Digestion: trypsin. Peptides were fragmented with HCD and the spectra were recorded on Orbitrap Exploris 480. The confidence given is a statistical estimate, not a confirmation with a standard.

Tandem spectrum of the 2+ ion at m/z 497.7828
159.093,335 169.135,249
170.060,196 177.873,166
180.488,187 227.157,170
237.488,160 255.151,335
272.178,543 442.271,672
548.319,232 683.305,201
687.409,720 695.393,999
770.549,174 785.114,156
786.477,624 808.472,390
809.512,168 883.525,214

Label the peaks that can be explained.
548.32 = y4, 695.39 = y5 +F, 808.47 = y6 +L, 272.18 = a2, 159.09 = W immonium

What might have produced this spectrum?
WLFIYPR 0.98

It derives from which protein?
Ubiquinol oxidase polypeptide II (cyoA, A0A4P6HNU3, Solidesulfovibrio carbinolicus), residues 138 to 144.

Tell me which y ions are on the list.
y4, y5 and y6.

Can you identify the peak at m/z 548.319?
The ion at m/z 548.319 is y4, corresponding to the last 4 residues (IYPR), charge 1+.